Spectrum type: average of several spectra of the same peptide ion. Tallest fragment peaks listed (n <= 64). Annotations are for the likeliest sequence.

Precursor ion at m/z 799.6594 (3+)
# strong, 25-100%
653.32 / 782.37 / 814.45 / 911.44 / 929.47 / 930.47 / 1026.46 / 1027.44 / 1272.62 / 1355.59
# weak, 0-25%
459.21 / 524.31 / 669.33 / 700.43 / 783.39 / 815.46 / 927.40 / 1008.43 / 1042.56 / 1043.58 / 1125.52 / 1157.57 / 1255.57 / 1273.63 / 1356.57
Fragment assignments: 700.43 [y5], 814.45 [y6 +N], 929.47 [y7 +D], 1042.56 [y8 +L], 1157.57 [y9 +D], 1272.62 [y10 +D], 524.31 [b5], 653.32 [b6 +E], 782.37 [b7 +E], 911.44 [b8 +E], 1026.46 [b9 +D], 1125.52 [b10 +V], 1355.59 [b12 +DD], 1255.57 [y10-NH3], 1008.43 [b9-H2O], 669.33 [b12-H2O^2], 783.39 [b7 M+1], 815.46 [y6 M+1], 930.47 [y7 M+1], 1027.44 [b9 M+1], 1043.58 [y8 M+1], 1273.63 [y10 M+1], 1356.57 [b12 M+1]
Leading candidate: VHGDDEEEDVDDLDNEFNYK
Probability correct: 99%
PTMs: none
Elemental formula: C100H141N25O44
Theoretical neutral mass: 2395.9564 Da
Explained intensity: 98%
Bond coverage: 11 of 19
Order taken from the database: V1-D5, E16-K20

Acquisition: Sample: Zea mays. Fragmentation method: HCD. Fragment m/z values are accurate only to about 0.5.